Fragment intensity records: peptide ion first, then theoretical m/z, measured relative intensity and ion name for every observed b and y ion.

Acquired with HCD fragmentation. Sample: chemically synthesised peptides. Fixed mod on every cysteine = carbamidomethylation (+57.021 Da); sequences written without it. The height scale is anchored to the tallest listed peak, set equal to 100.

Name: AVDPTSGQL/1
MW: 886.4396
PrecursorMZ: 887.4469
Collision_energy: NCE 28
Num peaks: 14
171.113 4 b2
260.160 4 y2
286.140 13 b3
317.182 2 y3
383.193 2 b4
404.214 7 y4
484.240 9 b5
505.262 3 y5
571.272 14 b6
602.314 100 y6
628.294 16 b7
717.341 28 y7
756.352 34 b8
816.410 1 y8

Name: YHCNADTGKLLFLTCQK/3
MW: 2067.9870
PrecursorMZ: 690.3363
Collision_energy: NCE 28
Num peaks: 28
147.113 7 y1
275.171 3 y2
301.130 73 b2
435.202 12 y3
461.160 15 b3
524.219 8 b9++
536.250 27 y4
575.836 2 y9++
580.761 32 b10++
604.347 3 y10++
637.303 23 b11++
646.240 3 b5
649.334 27 y5
654.871 21 y11++
710.838 9 b12++
747.903 4 y13++
761.267 17 b6
767.380 9 b13++
796.402 64 y6
804.924 13 y14++
862.315 11 b7
884.940 100 y15++
909.486 48 y7
919.336 16 b8
953.469 3 y16++
961.948 3 b16++
1022.570 28 y8
1047.431 12 b9

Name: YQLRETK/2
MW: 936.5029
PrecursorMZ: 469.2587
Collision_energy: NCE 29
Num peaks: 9
147.113 63 y1
248.160 53 y2
292.129 18 b2
387.727 40 y6++
533.304 15 y4
646.388 100 y5
690.357 46 b5
774.447 54 y6
791.405 37 b6